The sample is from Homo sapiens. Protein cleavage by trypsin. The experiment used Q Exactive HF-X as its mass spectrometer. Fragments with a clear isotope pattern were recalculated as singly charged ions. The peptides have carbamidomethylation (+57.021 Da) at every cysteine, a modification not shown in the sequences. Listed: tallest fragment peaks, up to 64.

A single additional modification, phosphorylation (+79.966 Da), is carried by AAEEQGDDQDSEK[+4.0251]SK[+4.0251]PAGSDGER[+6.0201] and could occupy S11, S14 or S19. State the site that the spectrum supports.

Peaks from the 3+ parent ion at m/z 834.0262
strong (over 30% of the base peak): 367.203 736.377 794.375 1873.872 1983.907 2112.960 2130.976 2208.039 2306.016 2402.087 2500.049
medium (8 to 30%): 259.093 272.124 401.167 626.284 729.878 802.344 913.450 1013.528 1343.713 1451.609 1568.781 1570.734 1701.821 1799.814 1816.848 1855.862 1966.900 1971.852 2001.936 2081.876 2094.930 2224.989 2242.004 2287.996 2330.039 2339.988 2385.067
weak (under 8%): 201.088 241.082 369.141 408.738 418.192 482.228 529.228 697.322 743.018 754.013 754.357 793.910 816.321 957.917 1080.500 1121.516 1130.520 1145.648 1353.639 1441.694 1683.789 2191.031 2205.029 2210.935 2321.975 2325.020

The evidence from y10 at 1013.528 and y11 at 1145.648 fits S11 and not S14. Compatible with y6 at 626.284, y8 at 794.375 and y10 at 1013.528: S11. Not compatible: S19. AAEEQGDDQDS[+79.9663]EK[+4.0251]SK[+4.0251]PAGSDGER[+6.0201], with S11 as the site.

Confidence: 0.98
Interpreted peaks: 201.09 is int(AE), 241.08 is int(EE-H2O), 259.09 is int(EE), 272.12 is b3, 367.20 is y3, 401.17 is b4, 482.23 is y4, 529.23 is b5, 626.28 is y6, 697.32 is y7, 729.88 is y14-H3PO4²⁺, 793.91 is y15-H3PO4²⁺, 794.38 is y8, 957.92 is y17²⁺, 1013.53 is y10, 1130.52 is y21-H3PO4²⁺, 1145.65 is y11, 1343.71 is y13-H3PO4, 1441.69 is y13, 1701.82 is y16-H3PO4, 1799.81 is y16, 1816.85 is y17-H3PO4, 1873.87 is y18-H3PO4, 1971.85 is y18, 2001.94 is y19-H3PO4, 2130.98 is y20-H3PO4, 2210.94 is y20-H2O, 2339.99 is y21-H2O